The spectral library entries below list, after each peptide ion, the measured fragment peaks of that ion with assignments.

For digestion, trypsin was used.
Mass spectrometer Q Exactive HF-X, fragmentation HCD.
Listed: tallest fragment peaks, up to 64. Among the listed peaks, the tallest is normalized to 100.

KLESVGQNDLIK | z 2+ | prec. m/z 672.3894
101.1090:8.0 (a1)
129.1040:100.0 (y1-H2O)
130.0881:14.4 (y1-NH3)
147.1147:36.8 (y1)
173.1308:2.8
183.1518:2.3
197.1676:8.6
210.0282:2.0
213.1259:5.7
215.1420:2.3 (int LE-CO)
224.1789:5.1 (b2-H2O)
225.1621:4.6 (b2-NH3)
230.0795:2.3 (int ND)
242.1891:18.0 (b2)
243.1118:3.3 (int QN)
243.1379:3.0 (int LE)
244.1327:3.2 (int SVG)
260.1999:17.0 (y2)
261.1600:1.9
300.9211:3.3
315.1690:2.0
331.2380:3.0
342.1816:6.2
353.2218:7.1 (b3-H2O)
371.2335:13.3 (b3)
373.2843:10.7 (y3)
415.1617:2.3 (int GQND)
440.2569:2.5 (b4-H2O)
458.2671:3.8 (b4)
477.7354:2.5 (b9-NH3^2)
486.2493:10.0 (b9^2)
488.3141:2.8 (y4)
522.3008:1.9
528.2490:3.3
528.7933:2.7
529.3425:3.8 (a5)
539.3289:5.5 (b5-H2O)
557.3373:13.9 (b5)
602.3577:5.5 (y5)
614.3548:2.0 (b6)
622.3466:2.3
654.3762:3.1
663.3847:8.8 (precursor-H2O^2)
663.8783:19.7 (precursor-NH3^2)
730.4189:2.5 (y6)
742.4178:3.2 (b7)
787.4413:39.1 (y7)
831.4676:2.0
832.4710:3.0
843.3898:2.1
886.5128:10.8 (y8)
954.4594:2.5 (b9-NH3)
956.4794:2.4
971.4905:19.3 (b9)
973.5419:29.5 (y9)
1056.5677:2.4
1066.5630:2.9 (b10-H2O)
1067.5533:3.2 (b10-NH3)
1084.5769:26.7 (b10)
1102.5867:43.1 (y10)
1146.6293:2.1
1180.6376:2.3 (b11-NH3)
1197.6624:13.5 (b11)
1215.6740:24.1 (y11)
Conf.: confident

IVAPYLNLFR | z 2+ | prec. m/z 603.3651
102.4995:3.6
104.0543:1.4
110.0729:1.6
110.3923:2.6
120.0825:10.1 (imm. F)
129.1037:2.3
130.0881:1.4
136.0774:9.0 (imm. Y)
141.1041:9.8 (int AP-CO)
143.1197:2.5 (int VA-CO)
147.1148:2.9
169.0992:9.2 (int AP)
169.1356:2.3
171.1151:2.4 (int VA)
175.1214:8.1 (y1)
185.1672:91.5 (a2)
195.1512:2.7 (b2-H2O)
199.1827:5.2
200.1056:2.5
201.1257:2.3
213.1625:95.7 (b2)
229.1207:3.6
233.1315:17.9 (int PY-CO)
233.1674:3.8 (int LF-CO)
249.1625:2.5 (int YL-CO)
261.1270:14.1 (int PY)
261.1619:2.1 (int LF)
262.1266:2.2
277.1583:1.6 (int YL)
284.2003:16.3 (b3)
300.9156:3.2
300.9590:2.9
322.1910:5.3 (y2)
332.1642:4.9 (int APY)
374.2117:4.0 (int PYL)
376.1931:2.6
379.6870:2.6
413.2410:2.1 (y6^2)
417.2584:1.8
417.6245:1.4
435.2774:3.9 (y3)
445.2513:1.6 (int APYL)
453.2584:1.4 (y7-NH3^2)
461.7666:69.5 (y7^2)
488.2628:1.9
497.2859:17.2 (y8^2)
532.2964:1.7 (y4-NH3)
539.2698:3.9
549.3213:21.4 (y4)
559.2950:1.8
581.7858:2.3
601.3488:1.7
661.3123:2.5
662.4081:33.3 (y5)
758.3625:9.9
825.2942:1.6
825.4719:33.6 (y6)
905.4995:2.9 (y7-NH3)
922.3593:1.5
922.5255:100.0 (y7)
976.5479:2.8
993.5635:74.7 (y8)
1009.5078:1.5
1092.6334:8.0 (y9)
Conf.: confident

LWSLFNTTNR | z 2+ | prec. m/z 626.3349
120.0824:12.4 (imm. F)
129.1039:4.3
130.0670:5.3
132.0824:3.2
136.0780:4.4
141.1039:21.7
143.1197:8.1
145.0990:9.5
147.1144:3.4
157.1354:35.4
159.0936:5.4 (imm. W)
169.1354:6.2
171.1148:5.5
173.0941:6.2
175.1215:8.1 (y1)
183.1512:3.1
185.1306:19.0
185.1675:3.8
187.0891:6.6
197.1309:8.1
201.1262:3.5
213.1620:3.6
230.1161:6.0
232.1434:19.1
242.1527:39.6
270.1838:17.5
272.1789:15.2 (a2)
284.2007:4.6
300.1748:14.1 (b2)
300.9240:6.0
310.2163:4.4
327.2432:20.4
341.2225:22.5
343.6799:5.8
355.2369:19.8
369.1962:5.3 (b3-H2O)
383.2722:5.0
387.2086:5.4 (b3)
409.2851:5.1
426.3120:11.7
454.3076:24.3
460.2578:4.0
468.3259:3.0
491.2634:3.0 (y4)
516.9366:2.8
534.7864:3.1
605.3087:9.4 (y5)
617.3302:3.0 (precursor-H2O^2)
669.3306:2.9
686.3551:100.0
695.3331:3.1
752.3784:17.2 (y6)
766.3721:2.8
779.4238:3.9
799.4404:52.9
865.4646:8.6 (y7)
898.5101:53.2
908.4697:6.8
952.4962:43.4 (y8)
1009.5325:2.8
1011.5861:2.9
1042.6011:2.7
1068.6157:38.1
1078.5759:6.5
Conf.: confident

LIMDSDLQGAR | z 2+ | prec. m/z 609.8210
104.0544:8.2 (imm. M)
110.0729:27.1
113.0726:24.3
129.1045:6.7
136.0778:6.1
147.1148:6.0
157.0991:12.8
161.0764:32.2
175.1210:14.1 (y1)
181.0992:6.0
185.0943:10.2
189.0716:53.0
199.1830:100.0 (a2)
202.0848:23.6
227.1783:36.4 (b2)
242.1170:6.2
243.1175:7.0
247.0784:6.4
281.1273:7.4
285.1330:11.2
288.1450:7.4
288.2066:25.8
303.1809:7.2 (y3)
313.1553:9.3
315.1702:8.3
328.1425:5.9
417.2490:5.8
427.2332:7.0
431.2414:6.1 (y4)
506.2412:18.2
513.9244:31.4
514.2582:17.8
514.5919:8.4
515.2467:15.2
544.3286:17.1 (y5)
579.7764:13.3
587.3688:11.7
588.7782:7.2
592.7673:6.3
603.3184:8.1
604.3185:13.4
605.3203:15.3
614.3083:10.0
678.3400:28.4
712.8563:8.0
716.4020:17.5
720.3258:5.9
721.8562:44.6
746.3876:28.9 (y7)
761.3752:6.0
770.3828:46.1 (b7-H2O)
791.3770:11.3
821.3843:5.9
831.4931:6.2
853.4681:14.2
861.4158:37.8 (y8)
892.4276:26.3
902.5429:8.8
903.5363:9.1
992.4582:93.3 (y9)
1039.5306:14.0
1105.5360:5.9 (y10)
1140.5735:7.8
1227.6174:8.3
Conf.: confident